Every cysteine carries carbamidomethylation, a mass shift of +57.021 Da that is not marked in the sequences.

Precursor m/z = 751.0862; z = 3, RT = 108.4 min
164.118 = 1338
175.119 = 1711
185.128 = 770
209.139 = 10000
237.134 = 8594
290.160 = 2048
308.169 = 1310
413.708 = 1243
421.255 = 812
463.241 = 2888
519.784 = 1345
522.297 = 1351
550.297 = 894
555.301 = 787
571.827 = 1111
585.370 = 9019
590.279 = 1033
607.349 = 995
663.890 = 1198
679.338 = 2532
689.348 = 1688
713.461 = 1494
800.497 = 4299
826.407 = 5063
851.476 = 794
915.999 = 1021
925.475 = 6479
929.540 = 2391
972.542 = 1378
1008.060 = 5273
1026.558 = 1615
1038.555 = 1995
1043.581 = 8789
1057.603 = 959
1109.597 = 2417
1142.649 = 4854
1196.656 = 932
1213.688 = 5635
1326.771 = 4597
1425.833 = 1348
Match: HVALEEFVLAVNESKPSLIR [almost certain, 99%]
Chemical formula: C102H167N27O30 | Theoretical neutral mass: 2250.2372 Da | Precursor mass error: -0.2 ppm | Explained intensity: 96% | Organism: Bacillus atrophaeus | Observed mass: 2250.237 Da | Stretches of unproven order: P16-I19
What each peak is: 175.119 y1, 185.128 AL internal, 209.139 a2, 237.134 b2, 290.160 b3-H2O, 308.169 b3, 413.708 b7(2+), 421.255 b4, 463.241 b8(2+), 519.784 b9(2+), 522.297 y9(2+), 550.297 b5, 555.301 b10(2+), 571.827 y10(2+), 585.370 y5, 607.349 y11(2+), 663.890 y12(2+), 679.338 b6, 713.461 y6, 800.497 y7, 826.407 b7, 851.476 y15(2+), 915.999 y16(2+), 925.475 b8, 929.540 y8, 972.542 y17(2+), 1008.060 y18(2+), 1026.558 y9-NH3, 1038.555 b9, 1043.581 y9, 1057.603 y19(2+), 1109.597 b10, 1142.649 y10, 1196.656 y11-NH3, 1213.688 y11, 1326.771 y12, 1425.833 y13

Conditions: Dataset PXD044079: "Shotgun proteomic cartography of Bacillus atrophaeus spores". Material from Bacillus atrophaeus ATCC 9372 was analysed. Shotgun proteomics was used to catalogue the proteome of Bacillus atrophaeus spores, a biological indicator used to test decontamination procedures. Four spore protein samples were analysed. Spore proteins briefly migrated on SDS-PAGE, excised as a single band, trypsin digested, and analysed by LC-MS/MS on a Q Exactive HF. Enzyme used for proteolysis: trypsin. Instrument: Q Exactive HF.